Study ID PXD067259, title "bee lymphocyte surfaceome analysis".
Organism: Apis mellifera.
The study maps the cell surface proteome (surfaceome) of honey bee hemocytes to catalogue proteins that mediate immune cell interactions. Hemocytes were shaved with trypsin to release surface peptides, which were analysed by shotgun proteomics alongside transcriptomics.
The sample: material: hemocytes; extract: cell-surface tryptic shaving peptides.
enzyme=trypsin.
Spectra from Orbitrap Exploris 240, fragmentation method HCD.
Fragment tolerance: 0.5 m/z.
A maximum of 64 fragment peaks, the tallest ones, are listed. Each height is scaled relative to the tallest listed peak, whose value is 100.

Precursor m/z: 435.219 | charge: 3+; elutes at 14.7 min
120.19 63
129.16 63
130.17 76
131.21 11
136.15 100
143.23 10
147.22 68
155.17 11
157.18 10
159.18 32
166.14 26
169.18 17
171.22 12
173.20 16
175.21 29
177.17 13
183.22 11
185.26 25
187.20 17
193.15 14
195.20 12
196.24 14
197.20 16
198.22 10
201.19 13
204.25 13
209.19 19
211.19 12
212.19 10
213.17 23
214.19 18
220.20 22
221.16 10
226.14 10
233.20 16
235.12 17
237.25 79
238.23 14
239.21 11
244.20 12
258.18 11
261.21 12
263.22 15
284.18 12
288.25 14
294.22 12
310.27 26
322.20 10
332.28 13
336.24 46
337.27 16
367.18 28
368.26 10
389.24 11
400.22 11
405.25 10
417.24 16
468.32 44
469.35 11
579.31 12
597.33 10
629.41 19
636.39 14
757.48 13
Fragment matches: y1 at 147.22; y2 at 310.27; y3 at 367.18; y4 at 468.32; y5 at 597.33; b2 at 237.25; b3 at 336.24; b5 at 636.39; y1-18 at 129.16; y1-17 at 130.17; a2 at 209.19; b10^2+ or y5-18 at 579.31; Imm-Y at 136.15; Imm-W at 159.18; y3 isotope at 368.26
ID: VHVWNAETGYK
Confidence: 99%
PTMs: none
Molecular formula: C60H86N16O17
Calculated monoisotopic mass: 1302.6357 Da
Share of listed intensity explained: 46%
Protein match: WD repeat-containing protein 82 (LOC411879, A0A7M7MP02)
Location: 263-273
Species: Apis mellifera
Neutral mass: 1302.635 Da
Order taken from the database: V1-H2, W4-N5